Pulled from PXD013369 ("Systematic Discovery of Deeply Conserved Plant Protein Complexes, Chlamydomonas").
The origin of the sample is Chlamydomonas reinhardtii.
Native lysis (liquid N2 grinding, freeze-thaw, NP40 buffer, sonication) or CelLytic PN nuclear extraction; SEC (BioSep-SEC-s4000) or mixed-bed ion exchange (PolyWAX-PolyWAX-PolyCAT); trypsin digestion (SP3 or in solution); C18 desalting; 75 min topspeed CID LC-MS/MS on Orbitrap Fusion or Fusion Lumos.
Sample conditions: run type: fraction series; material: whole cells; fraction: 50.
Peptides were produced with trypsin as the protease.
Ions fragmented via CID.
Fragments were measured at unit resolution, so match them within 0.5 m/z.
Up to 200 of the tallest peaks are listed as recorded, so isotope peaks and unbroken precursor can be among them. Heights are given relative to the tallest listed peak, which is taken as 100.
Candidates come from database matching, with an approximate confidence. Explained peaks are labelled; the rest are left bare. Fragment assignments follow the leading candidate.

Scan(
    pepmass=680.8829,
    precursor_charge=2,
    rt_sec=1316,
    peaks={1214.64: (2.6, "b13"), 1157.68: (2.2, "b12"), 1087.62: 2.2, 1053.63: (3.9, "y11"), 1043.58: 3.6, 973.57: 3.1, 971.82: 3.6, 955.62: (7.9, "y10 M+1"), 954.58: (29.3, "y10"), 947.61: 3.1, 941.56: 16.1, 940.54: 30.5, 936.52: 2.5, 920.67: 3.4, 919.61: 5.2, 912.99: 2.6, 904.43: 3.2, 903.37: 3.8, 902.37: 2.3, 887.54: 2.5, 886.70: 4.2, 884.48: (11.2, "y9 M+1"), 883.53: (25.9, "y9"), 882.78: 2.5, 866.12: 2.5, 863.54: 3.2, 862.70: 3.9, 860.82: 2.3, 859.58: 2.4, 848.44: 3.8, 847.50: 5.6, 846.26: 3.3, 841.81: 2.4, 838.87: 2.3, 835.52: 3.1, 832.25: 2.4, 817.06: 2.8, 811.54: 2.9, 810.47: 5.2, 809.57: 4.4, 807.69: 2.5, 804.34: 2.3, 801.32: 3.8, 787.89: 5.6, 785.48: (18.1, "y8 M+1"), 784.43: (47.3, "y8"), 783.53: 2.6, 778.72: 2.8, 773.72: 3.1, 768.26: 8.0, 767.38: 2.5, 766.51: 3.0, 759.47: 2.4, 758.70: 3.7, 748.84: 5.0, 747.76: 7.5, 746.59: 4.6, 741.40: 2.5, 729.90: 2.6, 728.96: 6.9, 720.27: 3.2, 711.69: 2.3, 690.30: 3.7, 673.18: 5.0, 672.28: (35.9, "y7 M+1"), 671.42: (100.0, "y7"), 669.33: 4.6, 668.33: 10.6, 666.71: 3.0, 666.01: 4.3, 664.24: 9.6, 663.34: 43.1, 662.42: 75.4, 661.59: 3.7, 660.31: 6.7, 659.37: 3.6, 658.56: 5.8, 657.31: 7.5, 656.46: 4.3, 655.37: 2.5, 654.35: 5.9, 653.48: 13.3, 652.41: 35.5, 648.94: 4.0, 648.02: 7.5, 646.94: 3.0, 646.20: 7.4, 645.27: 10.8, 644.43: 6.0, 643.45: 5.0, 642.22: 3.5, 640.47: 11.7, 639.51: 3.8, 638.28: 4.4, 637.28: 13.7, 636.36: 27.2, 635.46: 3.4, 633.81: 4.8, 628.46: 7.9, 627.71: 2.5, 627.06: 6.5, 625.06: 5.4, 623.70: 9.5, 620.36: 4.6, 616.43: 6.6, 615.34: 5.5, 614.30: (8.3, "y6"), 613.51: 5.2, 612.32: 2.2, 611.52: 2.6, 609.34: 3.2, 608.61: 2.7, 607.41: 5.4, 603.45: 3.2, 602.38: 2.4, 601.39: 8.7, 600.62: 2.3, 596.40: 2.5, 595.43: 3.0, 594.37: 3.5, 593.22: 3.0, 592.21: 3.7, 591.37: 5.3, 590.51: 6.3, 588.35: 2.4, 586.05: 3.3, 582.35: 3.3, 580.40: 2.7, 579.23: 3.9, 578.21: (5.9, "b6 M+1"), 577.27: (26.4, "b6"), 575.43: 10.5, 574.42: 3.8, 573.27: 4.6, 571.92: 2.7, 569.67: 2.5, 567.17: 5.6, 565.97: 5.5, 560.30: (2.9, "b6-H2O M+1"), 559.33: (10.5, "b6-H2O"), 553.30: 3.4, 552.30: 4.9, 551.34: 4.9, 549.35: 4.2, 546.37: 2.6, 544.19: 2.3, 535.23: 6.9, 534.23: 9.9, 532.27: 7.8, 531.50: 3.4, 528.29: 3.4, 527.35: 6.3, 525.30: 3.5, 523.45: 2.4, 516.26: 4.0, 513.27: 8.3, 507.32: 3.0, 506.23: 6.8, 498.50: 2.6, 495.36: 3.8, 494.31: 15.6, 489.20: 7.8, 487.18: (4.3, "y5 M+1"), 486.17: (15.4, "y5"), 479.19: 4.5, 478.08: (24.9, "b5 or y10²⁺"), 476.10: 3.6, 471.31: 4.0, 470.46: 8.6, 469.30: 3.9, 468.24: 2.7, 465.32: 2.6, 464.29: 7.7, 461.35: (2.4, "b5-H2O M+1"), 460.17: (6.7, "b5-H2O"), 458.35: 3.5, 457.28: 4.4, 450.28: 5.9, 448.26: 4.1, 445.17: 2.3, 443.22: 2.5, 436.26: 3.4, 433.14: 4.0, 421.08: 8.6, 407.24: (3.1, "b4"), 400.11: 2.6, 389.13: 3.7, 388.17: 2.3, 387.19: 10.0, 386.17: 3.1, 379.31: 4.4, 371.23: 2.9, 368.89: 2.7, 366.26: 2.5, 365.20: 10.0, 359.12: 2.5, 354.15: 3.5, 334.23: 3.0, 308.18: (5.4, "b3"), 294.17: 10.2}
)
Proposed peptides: {"SGYVAVIGKPNAGK": "almost certain"}
Modifications: none | Precursor mass error: +0.1 ppm | Explained intensity: 28% | Bonds covered: 9 of 13 | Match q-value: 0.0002 | Source protein: Era-type G domain-containing protein (CHLRE_02g141706v5, A0A2K3E4B6) | Observed mass: 1359.751 Da | Residues whose order the peaks leave open: S1-Y3, P10-A12